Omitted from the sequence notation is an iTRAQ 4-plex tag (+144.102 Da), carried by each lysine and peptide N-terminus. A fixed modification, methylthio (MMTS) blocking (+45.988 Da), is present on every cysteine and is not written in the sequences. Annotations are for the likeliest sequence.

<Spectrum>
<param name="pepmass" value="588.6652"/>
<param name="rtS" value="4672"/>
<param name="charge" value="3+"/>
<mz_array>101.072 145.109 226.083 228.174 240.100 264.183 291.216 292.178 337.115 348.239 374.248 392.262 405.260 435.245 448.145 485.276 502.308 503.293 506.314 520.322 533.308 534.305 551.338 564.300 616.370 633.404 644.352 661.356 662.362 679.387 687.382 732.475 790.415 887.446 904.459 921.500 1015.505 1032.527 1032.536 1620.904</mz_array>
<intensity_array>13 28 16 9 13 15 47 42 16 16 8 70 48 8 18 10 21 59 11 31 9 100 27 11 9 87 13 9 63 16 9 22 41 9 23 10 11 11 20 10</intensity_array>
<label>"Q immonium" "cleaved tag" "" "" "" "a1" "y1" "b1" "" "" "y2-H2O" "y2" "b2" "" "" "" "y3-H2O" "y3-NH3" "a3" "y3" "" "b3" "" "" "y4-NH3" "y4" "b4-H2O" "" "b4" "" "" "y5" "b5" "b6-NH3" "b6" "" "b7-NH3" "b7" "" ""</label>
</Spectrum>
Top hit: FLEQQNQVLQTK, 99%
PTMs: only the fixed ones
Molecular formula: C73[13C]6H130N20[15N]2O23
Precursor mass error: -4.7 ppm
Explained intensity: 77%
Neutral mass: 1762.974 Da
Order taken from the database: none

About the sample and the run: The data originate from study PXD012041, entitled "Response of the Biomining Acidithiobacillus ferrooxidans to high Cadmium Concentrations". Species: Acidithiobacillus ferrooxidans ATCC 53993. The study asks how the biomining acidophile Acidithiobacillus ferrooxidans ATCC 53993 copes with high cadmium concentrations. Cells grown without cadmium, cells adapted to 100 mM CdSO4 and cells given a 60 min shock in 75 mM CdSO4 were compared by iTRAQ 4-plex quantitative proteomics. The three labelled samples were pooled into one mix, which was injected three times as technical replicates. Recorded for this sample: strain: ATCC 53993; material: cells; itraq mix: control (114), adapted to 100 mM CdSO4 (115), 60 min shock in 75 mM CdSO4 (116). Proteolysis was carried out with trypsin. Instrument of acquisition: TripleTOF 5600.